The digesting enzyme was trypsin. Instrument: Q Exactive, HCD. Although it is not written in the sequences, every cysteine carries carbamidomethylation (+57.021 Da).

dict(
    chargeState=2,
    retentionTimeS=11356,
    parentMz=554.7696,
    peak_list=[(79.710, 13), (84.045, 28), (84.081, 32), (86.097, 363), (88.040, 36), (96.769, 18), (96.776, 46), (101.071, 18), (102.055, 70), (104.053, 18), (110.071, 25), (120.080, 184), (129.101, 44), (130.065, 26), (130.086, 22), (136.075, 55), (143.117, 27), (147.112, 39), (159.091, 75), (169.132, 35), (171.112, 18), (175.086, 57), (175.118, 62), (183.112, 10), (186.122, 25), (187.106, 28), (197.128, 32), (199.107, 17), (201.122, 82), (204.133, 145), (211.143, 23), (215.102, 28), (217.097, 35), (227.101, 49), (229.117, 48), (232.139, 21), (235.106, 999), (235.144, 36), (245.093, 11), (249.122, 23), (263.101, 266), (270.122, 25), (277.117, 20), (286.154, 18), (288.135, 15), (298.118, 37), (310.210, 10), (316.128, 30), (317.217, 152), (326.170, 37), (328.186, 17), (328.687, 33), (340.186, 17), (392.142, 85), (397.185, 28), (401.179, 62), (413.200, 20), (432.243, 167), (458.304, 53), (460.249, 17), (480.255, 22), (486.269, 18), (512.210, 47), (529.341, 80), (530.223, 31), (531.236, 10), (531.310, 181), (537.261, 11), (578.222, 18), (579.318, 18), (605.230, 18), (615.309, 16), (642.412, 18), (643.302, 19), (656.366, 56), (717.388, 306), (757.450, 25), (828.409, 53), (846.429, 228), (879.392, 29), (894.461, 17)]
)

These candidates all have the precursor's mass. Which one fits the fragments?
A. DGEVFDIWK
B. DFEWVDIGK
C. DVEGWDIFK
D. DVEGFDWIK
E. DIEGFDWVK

Choose B, DFEWVDIGK.

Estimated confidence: near certain
Marked peaks: 235.106 -> a2 | 86.097 -> imm(L/I) | 717.388 -> y6 | 263.101 -> b2 | 846.429 -> y7 | 120.080 -> imm(F) | 531.310 -> y5 | 432.243 -> y4 | 317.217 -> y3 | 204.133 -> y2 | 392.142 -> b3 | 201.122 -> internal DI-CO | 159.091 -> imm(W) | 102.055 -> imm(E) | 401.179 -> internal WVD | 229.117 -> internal DI | 129.101 -> y1-H2O | 147.112 -> y1 | 298.118 -> internal EW-H2O | 88.040 -> a1 | 84.081 -> imm(K-NH3) | 530.223 -> internal EWVD | 316.128 -> internal EW | 84.045 -> imm(E-H2O) | 215.102 -> internal VD | 187.106 -> y2-NH3 | 143.117 -> internal IG-CO | 186.122 -> y2-H2O | 249.122 -> internal FE-CO | 130.086 -> y1-NH3 | 277.117 -> internal FE | 171.112 -> internal IG | 286.154 -> internal WV | 578.222 -> b4 | 328.186 -> internal VDI | 288.135 -> internal EW-CO | 245.093 -> b2-H2O